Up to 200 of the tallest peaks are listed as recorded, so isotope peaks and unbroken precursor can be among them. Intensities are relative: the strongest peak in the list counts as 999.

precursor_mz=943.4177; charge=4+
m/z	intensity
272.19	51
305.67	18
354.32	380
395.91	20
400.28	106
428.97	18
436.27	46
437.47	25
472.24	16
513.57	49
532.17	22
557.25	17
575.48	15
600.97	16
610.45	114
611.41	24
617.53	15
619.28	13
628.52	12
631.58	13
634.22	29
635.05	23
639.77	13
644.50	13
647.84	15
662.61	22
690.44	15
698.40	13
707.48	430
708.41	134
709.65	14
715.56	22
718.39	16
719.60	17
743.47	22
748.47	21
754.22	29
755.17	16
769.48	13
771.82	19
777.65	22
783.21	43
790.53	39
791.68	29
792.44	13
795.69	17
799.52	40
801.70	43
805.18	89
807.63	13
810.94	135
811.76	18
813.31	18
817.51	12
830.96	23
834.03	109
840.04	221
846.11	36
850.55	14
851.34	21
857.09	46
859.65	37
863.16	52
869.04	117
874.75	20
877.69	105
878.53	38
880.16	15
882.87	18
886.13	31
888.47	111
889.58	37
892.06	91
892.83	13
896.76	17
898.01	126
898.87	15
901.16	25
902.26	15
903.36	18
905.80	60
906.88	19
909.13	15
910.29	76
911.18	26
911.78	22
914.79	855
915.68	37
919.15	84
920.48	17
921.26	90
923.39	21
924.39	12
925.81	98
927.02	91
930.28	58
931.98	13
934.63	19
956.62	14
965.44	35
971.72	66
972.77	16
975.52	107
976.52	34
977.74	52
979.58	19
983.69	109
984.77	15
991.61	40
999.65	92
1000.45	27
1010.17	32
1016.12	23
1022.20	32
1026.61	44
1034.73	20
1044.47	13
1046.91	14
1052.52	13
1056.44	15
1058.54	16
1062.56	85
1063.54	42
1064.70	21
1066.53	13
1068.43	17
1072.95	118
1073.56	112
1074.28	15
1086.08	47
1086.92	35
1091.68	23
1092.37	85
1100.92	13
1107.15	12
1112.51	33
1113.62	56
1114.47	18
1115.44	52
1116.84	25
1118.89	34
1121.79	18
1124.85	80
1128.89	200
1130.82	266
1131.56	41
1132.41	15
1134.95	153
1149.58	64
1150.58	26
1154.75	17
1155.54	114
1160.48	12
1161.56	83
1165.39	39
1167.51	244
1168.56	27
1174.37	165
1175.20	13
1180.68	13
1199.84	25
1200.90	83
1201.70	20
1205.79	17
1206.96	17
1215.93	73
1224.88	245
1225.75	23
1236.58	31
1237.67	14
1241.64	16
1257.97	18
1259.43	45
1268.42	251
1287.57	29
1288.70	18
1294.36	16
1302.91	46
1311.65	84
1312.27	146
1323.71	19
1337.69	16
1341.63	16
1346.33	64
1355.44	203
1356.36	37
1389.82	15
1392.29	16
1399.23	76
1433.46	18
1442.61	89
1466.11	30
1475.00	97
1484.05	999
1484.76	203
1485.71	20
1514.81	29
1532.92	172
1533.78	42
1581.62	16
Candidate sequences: {"[TMT6plex]-LNSSSSSSSNSSNEREDFDSTSSSSST[Phospho]PPLQPR": "80%", "[TMT6plex]-LNSSSSSSSNSSNEREDFDSTSSSSS[Phospho]TPPLQPR": "10%", "[TMT6plex]-LNSSSSSSSNSSNEREDFDSTSSSS[Phospho]STPPLQPR": "5%"}
Same sequence; the site is what is uncertain.
Species: Homo sapiens
Assignments (top candidate): 272.19 y2 | 354.32 y6^2 | 400.28 y3 | 610.45 y5 | 611.41 y5+i | 707.48 y6 | 708.41 y6+i | 790.53 y7-H3PO4 | 877.69 b15^2 or y8-H3PO4 | 888.47 y7 | 889.58 y7+i | 919.15 precursor-H3PO4^4 | 975.52 y8 | 976.52 y8+i | 999.65 b17^2 | 1062.56 y9 | 1063.54 y9+i | 1130.82 b19^2 | 1131.56 y10-H2O | 1132.41 y10-H2O+i | 1149.58 y10 | 1150.58 y10+i | 1174.37 b20^2 | 1224.88 b21^2 | 1236.58 y11 | 1237.67 y11+i | 1268.42 b22^2 | 1311.65 b23^2 | 1355.44 b24^2 | 1442.61 b26^2 | 1484.05 y27^2 or b27-H3PO4^2 | 1532.92 b27^2

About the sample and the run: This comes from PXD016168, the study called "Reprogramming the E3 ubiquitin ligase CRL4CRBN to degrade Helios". The sample is from Homo sapiens. Proteolytic enzyme: trypsin. Instrument used: Orbitrap Fusion Lumos. Fragmentation used: CID. MS2 resolution: low (0.5 m/z tolerance).